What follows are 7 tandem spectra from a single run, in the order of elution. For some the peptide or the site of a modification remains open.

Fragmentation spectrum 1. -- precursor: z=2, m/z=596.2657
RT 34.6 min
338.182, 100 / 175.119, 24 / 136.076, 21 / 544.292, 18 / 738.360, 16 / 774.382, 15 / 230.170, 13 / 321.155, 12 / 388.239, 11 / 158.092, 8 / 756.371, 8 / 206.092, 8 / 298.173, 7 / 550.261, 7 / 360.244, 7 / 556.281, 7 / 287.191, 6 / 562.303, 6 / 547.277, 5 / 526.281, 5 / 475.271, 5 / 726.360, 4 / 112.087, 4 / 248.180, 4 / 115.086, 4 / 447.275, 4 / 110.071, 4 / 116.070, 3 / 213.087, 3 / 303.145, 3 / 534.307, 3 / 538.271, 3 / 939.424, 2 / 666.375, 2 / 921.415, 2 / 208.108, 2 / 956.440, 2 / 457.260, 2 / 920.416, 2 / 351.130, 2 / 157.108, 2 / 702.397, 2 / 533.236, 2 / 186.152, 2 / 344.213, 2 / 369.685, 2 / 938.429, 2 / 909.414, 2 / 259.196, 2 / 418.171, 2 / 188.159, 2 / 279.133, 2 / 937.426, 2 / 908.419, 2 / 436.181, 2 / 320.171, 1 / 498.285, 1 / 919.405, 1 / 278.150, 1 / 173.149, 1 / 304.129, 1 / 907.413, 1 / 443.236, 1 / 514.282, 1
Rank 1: [TMT6plex]-GTSS[Phospho]PDYR (near certain, 98%)
Calculated monoisotopic mass: 1190.5172 Da
Precursor mass error: -0.3 ppm
Measured neutral mass: 1190.517 Da
Fragment assignments: 112.087 -> R-NH3 immonium, 136.076 -> Y immonium, 157.108 -> y1-H2O, 158.092 -> y1-NH3, 175.119 -> y1, 213.087 -> internal-PD, 230.170 -> cleaved tag, 259.196 -> a1, 287.191 -> b1, 320.171 -> y2-H2O, 321.155 -> y2-NH3, 338.182 -> y2, 360.244 -> a2, 388.239 -> b2, 436.181 -> y3-NH3, 447.275 -> a3, 457.260 -> b3-H2O, 475.271 -> b3, 533.236 -> y4-NH3, 544.292 -> b4-H3PO4, 547.277 -> p-H3PO4^2, 550.261 -> y4, 756.371 -> b6-H3PO4

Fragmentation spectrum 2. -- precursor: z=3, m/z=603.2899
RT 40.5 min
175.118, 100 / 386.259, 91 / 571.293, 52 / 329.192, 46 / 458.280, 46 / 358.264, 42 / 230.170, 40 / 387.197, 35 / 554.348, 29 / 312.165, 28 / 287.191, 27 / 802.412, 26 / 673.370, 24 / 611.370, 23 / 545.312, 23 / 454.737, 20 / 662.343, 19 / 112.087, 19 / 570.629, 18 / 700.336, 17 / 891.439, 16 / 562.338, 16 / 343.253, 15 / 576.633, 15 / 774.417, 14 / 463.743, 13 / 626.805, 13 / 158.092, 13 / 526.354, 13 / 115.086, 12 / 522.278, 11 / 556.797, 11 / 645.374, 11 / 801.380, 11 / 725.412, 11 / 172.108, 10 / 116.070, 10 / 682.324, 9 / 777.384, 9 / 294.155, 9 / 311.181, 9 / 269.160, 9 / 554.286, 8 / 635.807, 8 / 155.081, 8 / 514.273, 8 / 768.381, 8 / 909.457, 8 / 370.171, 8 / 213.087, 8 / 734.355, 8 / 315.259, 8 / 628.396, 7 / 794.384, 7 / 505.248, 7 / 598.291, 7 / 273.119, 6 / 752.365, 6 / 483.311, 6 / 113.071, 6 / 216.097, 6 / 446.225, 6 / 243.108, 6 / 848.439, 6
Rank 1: [TMT6plex]-LDSQEPGRQT[Phospho]PDR (near certain, 99%)
Calculated monoisotopic mass: 1806.8464 Da
Precursor mass error: +0.8 ppm
Measured neutral mass: 1806.848 Da
Fragment assignments: 112.087 -> R-NH3 immonium, 158.092 -> y1-NH3, 175.118 -> y1, 230.170 -> cleaved tag, 273.119 -> y2-NH3, 311.181 -> internal-PGR, 315.259 -> a1, 343.253 -> b1, 370.171 -> y3-NH3, 387.197 -> y3, 454.737 -> y8-H3PO4^2, 458.280 -> b2, 545.312 -> b3, 556.797 -> b8^2, 570.629 -> p-H3PO4^3, 598.291 -> y5-H3PO4, 626.805 -> y11-H3PO4^2, 645.374 -> a4, 662.343 -> b10-H3PO4^2, 673.370 -> b4, 768.381 -> b12-H3PO4^2, 774.417 -> a5, 802.412 -> b5

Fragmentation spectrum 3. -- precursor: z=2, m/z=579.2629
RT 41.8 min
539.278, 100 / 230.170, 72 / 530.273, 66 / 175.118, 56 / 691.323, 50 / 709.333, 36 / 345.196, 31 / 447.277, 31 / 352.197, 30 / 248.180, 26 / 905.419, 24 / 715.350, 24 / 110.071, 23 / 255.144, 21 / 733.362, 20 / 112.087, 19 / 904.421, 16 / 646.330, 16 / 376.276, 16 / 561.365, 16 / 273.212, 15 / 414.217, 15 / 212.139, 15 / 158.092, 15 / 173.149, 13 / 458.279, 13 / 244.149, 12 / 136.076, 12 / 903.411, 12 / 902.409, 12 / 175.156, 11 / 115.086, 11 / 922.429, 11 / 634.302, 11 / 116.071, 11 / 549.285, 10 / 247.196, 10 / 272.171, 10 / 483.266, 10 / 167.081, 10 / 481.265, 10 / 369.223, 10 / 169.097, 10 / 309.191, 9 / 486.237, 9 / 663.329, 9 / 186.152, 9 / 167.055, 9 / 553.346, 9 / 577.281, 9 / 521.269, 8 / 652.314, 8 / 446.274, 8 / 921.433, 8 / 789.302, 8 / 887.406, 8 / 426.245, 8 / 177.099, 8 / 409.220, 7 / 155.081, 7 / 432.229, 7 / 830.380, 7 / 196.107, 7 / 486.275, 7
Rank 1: [TMT6plex]-DS[Phospho]YGGPPR (near certain, 99%)
Calculated monoisotopic mass: 1156.5117 Da
Precursor mass error: -0.4 ppm
Measured neutral mass: 1156.511 Da
Fragment assignments: 112.087 -> R-NH3 immonium, 136.076 -> Y immonium, 158.092 -> y1-NH3, 175.118 -> y1, 230.170 -> cleaved tag, 255.144 -> y2-NH3, 272.171 -> y2, 345.196 -> b1, 352.197 -> y3-NH3, 369.223 -> y3, 409.220 -> y4-NH3, 414.217 -> b2-H3PO4, 426.245 -> y4, 483.266 -> y5, 530.273 -> p-H3PO4^2, 577.281 -> b3-H3PO4, 634.302 -> b4-H3PO4, 646.330 -> y6, 691.323 -> b5-H3PO4, 715.350 -> y7-H3PO4, 789.302 -> b5

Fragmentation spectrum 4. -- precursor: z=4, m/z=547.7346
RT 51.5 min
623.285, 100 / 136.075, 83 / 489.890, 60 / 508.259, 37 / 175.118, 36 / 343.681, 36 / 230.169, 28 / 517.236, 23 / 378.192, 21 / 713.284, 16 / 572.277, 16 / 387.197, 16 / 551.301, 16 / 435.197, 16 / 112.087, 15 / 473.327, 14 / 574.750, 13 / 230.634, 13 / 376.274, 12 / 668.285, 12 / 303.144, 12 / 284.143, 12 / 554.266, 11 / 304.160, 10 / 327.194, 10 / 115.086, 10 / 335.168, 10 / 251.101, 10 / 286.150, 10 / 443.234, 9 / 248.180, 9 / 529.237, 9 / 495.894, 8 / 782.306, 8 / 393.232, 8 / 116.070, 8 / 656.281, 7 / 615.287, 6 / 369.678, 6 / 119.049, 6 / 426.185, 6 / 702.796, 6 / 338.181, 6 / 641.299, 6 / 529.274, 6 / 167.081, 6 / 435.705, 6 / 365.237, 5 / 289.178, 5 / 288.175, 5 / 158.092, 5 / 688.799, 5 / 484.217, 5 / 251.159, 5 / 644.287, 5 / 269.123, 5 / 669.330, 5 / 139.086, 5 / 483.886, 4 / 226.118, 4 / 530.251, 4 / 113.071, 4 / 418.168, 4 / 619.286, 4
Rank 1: [TMT6plex]-YDDYRDYDS[Phospho]PERER (near certain, 99%)
Calculated monoisotopic mass: 2186.9109 Da
Precursor mass error: -0.7 ppm
Measured neutral mass: 2186.909 Da
Fragment assignments: 112.087 -> R-NH3 immonium, 136.075 -> Y immonium, 158.092 -> y1-NH3, 175.118 -> y1, 230.169 -> cleaved tag, 230.634 -> y3^2, 286.150 -> y2-H2O, 304.160 -> y2, 335.168 -> y5-NH3^2, 343.681 -> y5^2, 365.237 -> a1, 378.192 -> y6-H3PO4^2, 393.232 -> b1, 435.197 -> internal-DYR, 435.705 -> y7-H3PO4^2, 443.234 -> y3-NH3, 508.259 -> b2, 517.236 -> y8-H3PO4^2, 529.237 -> b6^2, 572.277 -> y4-NH3, 574.750 -> y9-H3PO4^2, 623.285 -> b3, 668.285 -> b8^2, 669.330 -> y5-NH3, 702.796 -> b9-H3PO4^2

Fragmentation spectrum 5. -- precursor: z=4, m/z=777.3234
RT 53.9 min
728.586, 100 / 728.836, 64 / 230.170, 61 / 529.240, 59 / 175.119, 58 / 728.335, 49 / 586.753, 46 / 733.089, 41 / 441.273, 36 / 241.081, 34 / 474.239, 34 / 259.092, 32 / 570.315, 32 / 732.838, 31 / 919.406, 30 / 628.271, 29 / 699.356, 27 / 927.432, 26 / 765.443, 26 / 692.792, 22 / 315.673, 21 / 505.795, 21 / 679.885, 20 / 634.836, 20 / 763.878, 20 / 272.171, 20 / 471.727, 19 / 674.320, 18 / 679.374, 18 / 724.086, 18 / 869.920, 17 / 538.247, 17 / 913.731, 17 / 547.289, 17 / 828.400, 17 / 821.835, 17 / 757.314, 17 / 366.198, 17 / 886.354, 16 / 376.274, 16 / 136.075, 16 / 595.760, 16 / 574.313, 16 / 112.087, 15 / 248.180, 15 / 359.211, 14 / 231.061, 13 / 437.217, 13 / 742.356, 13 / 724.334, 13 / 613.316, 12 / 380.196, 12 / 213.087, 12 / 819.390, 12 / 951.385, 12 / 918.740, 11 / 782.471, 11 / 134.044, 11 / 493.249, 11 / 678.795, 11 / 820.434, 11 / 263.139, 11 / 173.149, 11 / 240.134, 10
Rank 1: [TMT6plex]-EDRENS[Phospho]DDT[Phospho]EEEEEEVSYK[TMT6plex]R (near certain, 99%)
Calculated monoisotopic mass: 3105.2743 Da
Precursor mass error: -3.1 ppm
Measured neutral mass: 3105.264 Da
Fragment assignments: 112.087 -> R-NH3 immonium, 136.075 -> Y immonium, 175.119 -> y1, 230.170 -> cleaved tag, 315.673 -> b3^2, 359.211 -> b1, 380.196 -> b4^2, 437.217 -> b5^2, 441.273 -> y5^2, 471.727 -> b6-H3PO4^2, 474.239 -> b2, 505.795 -> y6^2, 529.240 -> b7-H3PO4^2, 570.315 -> y7^2, 586.753 -> b8-H3PO4^2, 613.316 -> b3-NH3, 634.836 -> y8^2, 699.356 -> y9^2, 742.356 -> b4-NH3, 763.878 -> y10^2, 765.443 -> y4-NH3, 782.471 -> y4, 819.390 -> y11-H2O^2, 828.400 -> y11^2, 869.920 -> y12-H3PO4^2, 927.432 -> y13-H3PO4^2

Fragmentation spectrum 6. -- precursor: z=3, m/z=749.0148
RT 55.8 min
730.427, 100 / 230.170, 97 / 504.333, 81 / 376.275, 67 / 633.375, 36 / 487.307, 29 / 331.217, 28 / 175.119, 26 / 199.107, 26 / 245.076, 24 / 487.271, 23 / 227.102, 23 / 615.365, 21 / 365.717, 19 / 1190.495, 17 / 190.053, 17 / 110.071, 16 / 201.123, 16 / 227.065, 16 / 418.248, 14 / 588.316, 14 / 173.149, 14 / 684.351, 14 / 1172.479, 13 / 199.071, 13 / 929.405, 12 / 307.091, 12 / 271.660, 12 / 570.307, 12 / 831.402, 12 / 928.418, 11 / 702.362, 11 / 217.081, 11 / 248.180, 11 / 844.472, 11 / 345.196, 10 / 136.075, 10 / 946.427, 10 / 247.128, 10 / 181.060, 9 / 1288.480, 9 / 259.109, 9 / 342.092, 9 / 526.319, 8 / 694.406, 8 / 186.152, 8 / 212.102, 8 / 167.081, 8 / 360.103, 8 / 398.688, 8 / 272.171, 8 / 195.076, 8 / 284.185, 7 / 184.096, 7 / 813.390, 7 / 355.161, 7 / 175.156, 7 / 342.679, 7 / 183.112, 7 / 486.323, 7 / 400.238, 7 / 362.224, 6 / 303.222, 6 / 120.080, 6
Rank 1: [TMT6plex]-TSS[Phospho]TNEDEDLNPEQK[TMT6plex] (likely, 70%) / [TMT6plex]-TSST[Phospho]NEDEDLNPEQK[TMT6plex] (long shot, 25%)
These differ only in where the modification sits.
Measured neutral mass: 2244.023 Da
Fragment assignments for the first candidate: 199.107 -> internal-PE-CO, 212.102 -> internal-NP, 217.081 -> internal-ED-CO, 227.065 -> internal-ED-H2O, 227.102 -> internal-PE, 230.170 -> cleaved tag, 245.076 -> internal-ED, 303.222 -> a1, 331.217 -> b1, 342.092 -> internal-DED-H2O, 355.161 -> internal-PEQ, 360.103 -> internal-DED, 365.717 -> y4^2, 376.275 -> y1, 400.238 -> b2-H2O, 418.248 -> b2, 486.323 -> y2-H2O, 487.271 -> b3-H3PO4, 487.307 -> y2-NH3, 504.333 -> y2, 588.316 -> b4-H3PO4, 615.365 -> y3-H2O, 633.375 -> y3, 702.362 -> b5-H3PO4, 730.427 -> y4, 831.402 -> b6-H3PO4, 844.472 -> y5, 946.427 -> b7-H3PO4, 1190.495 -> b9-H3PO4, 1288.480 -> b9

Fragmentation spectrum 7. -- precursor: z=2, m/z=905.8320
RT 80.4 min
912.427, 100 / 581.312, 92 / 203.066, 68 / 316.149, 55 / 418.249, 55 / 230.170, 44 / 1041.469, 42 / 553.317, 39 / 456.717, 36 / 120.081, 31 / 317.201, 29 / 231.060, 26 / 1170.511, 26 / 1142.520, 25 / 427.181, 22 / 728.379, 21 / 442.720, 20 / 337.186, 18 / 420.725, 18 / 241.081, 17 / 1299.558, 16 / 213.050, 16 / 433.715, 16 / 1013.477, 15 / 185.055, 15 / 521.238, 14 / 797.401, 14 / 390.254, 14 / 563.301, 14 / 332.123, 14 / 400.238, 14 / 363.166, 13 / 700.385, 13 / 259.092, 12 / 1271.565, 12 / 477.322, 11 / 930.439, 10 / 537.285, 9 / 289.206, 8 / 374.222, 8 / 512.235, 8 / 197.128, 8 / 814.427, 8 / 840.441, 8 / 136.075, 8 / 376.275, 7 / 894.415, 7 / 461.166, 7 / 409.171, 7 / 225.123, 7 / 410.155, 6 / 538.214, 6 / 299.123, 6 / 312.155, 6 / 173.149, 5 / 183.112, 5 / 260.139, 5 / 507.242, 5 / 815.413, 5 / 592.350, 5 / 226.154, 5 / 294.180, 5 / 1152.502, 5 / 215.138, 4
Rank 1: [TMT6plex]-STYFS[Phospho]DEEELS[Phospho]D (near certain, 99%)
Calculated monoisotopic mass: 1809.6474 Da
Precursor mass error: +1.1 ppm
Measured neutral mass: 1809.649 Da
Fragment assignments: 120.081 -> F immonium, 136.075 -> Y immonium, 203.066 -> y2-H3PO4, 230.170 -> cleaved tag, 241.081 -> internal-EE-H2O, 259.092 -> internal-EE, 289.206 -> a1, 316.149 -> y3-H3PO4, 317.201 -> b1, 390.254 -> a2, 400.238 -> b2-H2O, 418.249 -> b2, 553.317 -> a3, 563.301 -> b3-H2O, 581.312 -> b3, 700.385 -> a4, 728.379 -> b4, 797.401 -> b5-H3PO4, 912.427 -> b6-H3PO4, 1041.469 -> b7-H3PO4, 1170.511 -> b8-H3PO4, 1299.558 -> b9-H3PO4

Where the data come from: Source species: Homo sapiens. Protein cleavage by trypsin. The mass spectrometer used for acquisition was Q Exactive.